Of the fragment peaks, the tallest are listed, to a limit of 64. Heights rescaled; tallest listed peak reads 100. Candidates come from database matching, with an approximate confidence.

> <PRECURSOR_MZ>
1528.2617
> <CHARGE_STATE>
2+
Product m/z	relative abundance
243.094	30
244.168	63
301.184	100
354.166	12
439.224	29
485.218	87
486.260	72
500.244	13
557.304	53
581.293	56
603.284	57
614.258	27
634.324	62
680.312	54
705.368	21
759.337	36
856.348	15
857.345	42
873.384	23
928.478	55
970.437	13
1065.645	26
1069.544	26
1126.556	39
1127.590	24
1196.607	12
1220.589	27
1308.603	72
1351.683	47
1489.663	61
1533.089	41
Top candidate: ELEQVC[Carbamidomethyl]NPIISGLYQGAGGPGPGGFGAQGPK (prob. 90%)
PTMs: carbamidomethylation on C6; Molecular formula: C134H207N37O43S; Precursor mass error: +7.2 ppm; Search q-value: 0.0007; Source protein: Heat shock 70 kDa protein 1A (HSPA1A, P0DMV8); Residues: 598-628; Taxon: Homo sapiens
Matched peaks:
y2 244.168
y3 301.184
y6 557.304
y12 1069.544
y13 1126.556
b4 500.244
b6 759.337
b7 873.384
b8 970.437
b10 1196.607
y26-NH3++ 1220.589
b3-H2O 354.166
b5-H2O 581.293
b7-NH3 856.348
internal-C[Carbamidomethyl]NPI 485.218

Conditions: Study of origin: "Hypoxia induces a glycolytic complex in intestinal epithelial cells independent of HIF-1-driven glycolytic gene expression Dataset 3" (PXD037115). Derived from Homo sapiens. The sample: strain: Caco-2; material: cells. Digestion protease: trypsin. Recorded on Q Exactive. Multiply charged fragments may be listed at their singly charged m/z, since the data were charge-deconvoluted.